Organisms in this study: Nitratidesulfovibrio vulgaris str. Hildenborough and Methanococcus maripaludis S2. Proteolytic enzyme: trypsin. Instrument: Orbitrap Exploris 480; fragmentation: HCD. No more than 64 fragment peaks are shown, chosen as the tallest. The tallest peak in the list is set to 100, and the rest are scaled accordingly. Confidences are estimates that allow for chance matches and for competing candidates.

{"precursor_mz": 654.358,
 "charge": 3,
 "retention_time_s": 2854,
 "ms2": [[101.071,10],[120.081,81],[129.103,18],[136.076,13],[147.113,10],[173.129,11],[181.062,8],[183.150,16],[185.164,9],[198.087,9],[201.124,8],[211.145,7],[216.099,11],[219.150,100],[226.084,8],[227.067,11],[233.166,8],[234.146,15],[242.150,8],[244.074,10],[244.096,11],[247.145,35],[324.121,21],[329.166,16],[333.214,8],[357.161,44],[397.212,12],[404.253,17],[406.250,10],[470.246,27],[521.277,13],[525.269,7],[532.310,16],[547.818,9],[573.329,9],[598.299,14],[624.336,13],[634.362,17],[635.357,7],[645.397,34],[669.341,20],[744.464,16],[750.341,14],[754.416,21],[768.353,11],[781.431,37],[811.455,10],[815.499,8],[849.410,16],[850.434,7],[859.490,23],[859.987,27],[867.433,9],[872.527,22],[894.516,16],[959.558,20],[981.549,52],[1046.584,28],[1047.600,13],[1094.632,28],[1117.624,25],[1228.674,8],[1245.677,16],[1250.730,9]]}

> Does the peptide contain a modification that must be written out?
No.

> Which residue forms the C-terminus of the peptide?
K, that is, lysine.

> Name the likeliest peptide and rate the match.
* QDPLGEAGVISIFIDKMK (very high)

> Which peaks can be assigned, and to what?
147.113 -> y1+ | 406.250 -> y3+ | 521.277 -> y4+ | 634.362 -> y5+ | 781.431 -> y6+ | 894.516 -> y7+ | 981.549 -> y8+ | 1094.632 -> y9+ | 547.818 -> y9++ | 1250.730 -> y11+ | 754.416 -> y14++ | 859.490 -> y16++ | 573.329 -> y16+++ | 244.096 -> b2+ | 768.353 -> b8+ | 867.433 -> b9+ | 129.103 -> y1-H2O+ | 226.084 -> b2-H2O+ | 227.067 -> b2-NH3+ | 324.121 -> b3-NH3+ | 750.341 -> b8-H2O+ | 849.410 -> b9-H2O+ | 101.071 -> a1+ | 216.099 -> a2+ | 397.212 -> internal PLGE | 525.269 -> internal PLGEAG | 120.081 -> imm F | 859.987 -> y16++ isotope